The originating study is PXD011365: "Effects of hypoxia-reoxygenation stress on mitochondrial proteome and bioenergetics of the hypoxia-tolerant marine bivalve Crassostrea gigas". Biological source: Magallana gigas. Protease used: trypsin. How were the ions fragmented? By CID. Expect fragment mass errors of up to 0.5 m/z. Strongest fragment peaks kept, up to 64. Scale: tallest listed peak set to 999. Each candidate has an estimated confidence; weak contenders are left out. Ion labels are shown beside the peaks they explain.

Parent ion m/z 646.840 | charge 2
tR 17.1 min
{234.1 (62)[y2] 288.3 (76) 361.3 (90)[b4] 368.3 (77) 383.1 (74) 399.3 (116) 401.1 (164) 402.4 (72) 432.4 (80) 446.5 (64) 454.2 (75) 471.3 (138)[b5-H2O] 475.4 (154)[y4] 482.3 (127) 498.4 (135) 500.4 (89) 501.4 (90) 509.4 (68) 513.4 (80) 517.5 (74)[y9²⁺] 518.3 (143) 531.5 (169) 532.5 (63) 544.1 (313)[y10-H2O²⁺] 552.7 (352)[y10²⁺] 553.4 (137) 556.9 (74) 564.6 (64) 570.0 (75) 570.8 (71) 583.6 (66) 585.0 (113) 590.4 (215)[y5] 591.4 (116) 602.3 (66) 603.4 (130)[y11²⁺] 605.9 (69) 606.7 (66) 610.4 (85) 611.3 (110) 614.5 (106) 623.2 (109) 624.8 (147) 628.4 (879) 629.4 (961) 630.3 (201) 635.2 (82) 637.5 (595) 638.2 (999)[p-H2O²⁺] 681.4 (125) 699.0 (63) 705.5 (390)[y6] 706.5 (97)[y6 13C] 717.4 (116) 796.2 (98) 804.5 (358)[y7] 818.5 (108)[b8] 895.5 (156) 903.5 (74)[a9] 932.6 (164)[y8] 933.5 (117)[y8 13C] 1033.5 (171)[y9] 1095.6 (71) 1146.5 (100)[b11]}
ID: STATQVDDLKSK (prob. 99%)
Theoretical neutral mass: 1291.6620 Da | Matched intensity: 38% | Backbone bonds with an ion: 10 of 11 | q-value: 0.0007 | Measured neutral mass: 1291.665 Da